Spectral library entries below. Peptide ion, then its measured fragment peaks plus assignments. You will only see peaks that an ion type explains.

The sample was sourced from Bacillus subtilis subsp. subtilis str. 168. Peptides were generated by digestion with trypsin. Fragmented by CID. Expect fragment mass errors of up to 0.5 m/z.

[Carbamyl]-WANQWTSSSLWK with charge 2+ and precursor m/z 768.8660
1390.76 0.343 (b_11)
1307.76 0.487 (y_11)
1236.71 0.268 (y_10)
994.63 0.887 (y_8)
808.61 1.000 (y_7)
729.36 0.565 (b_5)
707.49 0.491 (y_6)
620.39 0.346 (y_5)
533.44 0.331 (y_4)
How sure: highly likely, 85%

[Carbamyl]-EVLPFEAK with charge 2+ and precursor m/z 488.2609
803.48 0.406 (y_7)
704.37 0.466 (y_6)
591.32 1.000 (y_5)
479.30 0.044 (precursor-H2O++)
402.28 0.032 (y_7++)
385.14 0.312 (b_3)
367.20 0.026 (b_3-H2O)
357.16 0.049 (a_3)
272.07 0.299 (b_2)
243.99 0.022 (a_2)
173.06 0.102 (b_1)
145.07 0.019 (a_1)
How sure: highly likely, 85%

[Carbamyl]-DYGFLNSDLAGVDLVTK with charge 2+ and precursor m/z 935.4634
1622.64 0.276 (b_15)
1345.02 0.329 (y_13)
1295.80 0.609 (b_12)
1231.77 0.307 (y_12)
1214.75 0.204 (y_12-NH3)
1196.40 0.143 (b_11)
1117.75 0.171 (y_11)
1068.40 0.191 (b_9)
1030.70 0.184 (y_10)
856.62 1.000 (y_16++)
847.83 0.346 (y_16-H2O++)
802.58 0.257 (y_8)
731.60 0.586 (y_7)
575.38 0.513 (y_5)
526.20 0.271 (b_4)
379.20 0.135 (b_3)
How sure: highly likely, 90%